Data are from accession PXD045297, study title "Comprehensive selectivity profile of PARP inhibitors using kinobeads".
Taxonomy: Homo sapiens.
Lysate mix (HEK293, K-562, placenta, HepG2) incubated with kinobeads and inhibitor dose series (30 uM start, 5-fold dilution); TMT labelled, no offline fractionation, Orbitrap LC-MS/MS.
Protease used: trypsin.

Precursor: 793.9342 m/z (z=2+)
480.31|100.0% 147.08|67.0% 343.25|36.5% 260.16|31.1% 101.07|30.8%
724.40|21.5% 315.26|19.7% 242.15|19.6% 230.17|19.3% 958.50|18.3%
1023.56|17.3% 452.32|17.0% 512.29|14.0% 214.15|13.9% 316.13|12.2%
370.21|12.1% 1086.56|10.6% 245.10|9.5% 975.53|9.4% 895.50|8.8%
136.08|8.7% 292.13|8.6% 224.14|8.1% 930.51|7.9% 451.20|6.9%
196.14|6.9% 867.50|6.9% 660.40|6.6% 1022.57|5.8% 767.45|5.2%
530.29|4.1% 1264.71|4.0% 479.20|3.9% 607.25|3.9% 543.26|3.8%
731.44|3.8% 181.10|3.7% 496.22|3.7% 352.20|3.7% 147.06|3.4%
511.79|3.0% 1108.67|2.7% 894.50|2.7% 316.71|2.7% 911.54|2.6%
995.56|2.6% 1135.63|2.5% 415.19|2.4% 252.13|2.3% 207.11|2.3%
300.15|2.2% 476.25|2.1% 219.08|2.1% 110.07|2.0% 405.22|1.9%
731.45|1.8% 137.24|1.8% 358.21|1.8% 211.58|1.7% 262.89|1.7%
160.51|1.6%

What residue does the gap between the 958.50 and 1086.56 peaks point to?
Subtraction gives 128.06, which matches the residue mass of glutamine (Q) (128.06).

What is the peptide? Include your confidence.
[TMT6plex]-IHPM[Oxidation]AYQLQLQ
Posterior probability: 0.95

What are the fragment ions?
* 480.31 = b2
* 147.08 = y1
* 343.25 = b1
* 260.16 = y2
* 101.07 = imm. Q
* 724.40 = b4
* 315.26 = a1
* 242.15 = y2-H2O
* 230.17 = tag ion
* 958.50 = b6
* 452.32 = a2
* 316.13 = int. PM[Oxidation]A
* 370.21 = y3-H2O
* 1086.56 = b7
* 245.10 = int. PM[Oxidation]
* 136.08 = imm. Y
* 292.13 = int. YQ
* 930.51 = a6
* 660.40 = b4-CH4SO
* 1022.57 = b7-CH4SO
* 479.20 = int. PM[Oxidation]AY
* 607.25 = int. PM[Oxidation]AYQ
* 731.44 = b5-CH4SO
* 894.50 = b6-CH4SO
* 476.25 = int. AYQL
* 219.08 = int. M[Oxidation]A
* 110.07 = imm. H

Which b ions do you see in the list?
b1, b2, b4, b6 and b7.

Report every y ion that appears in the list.
y1 and y2.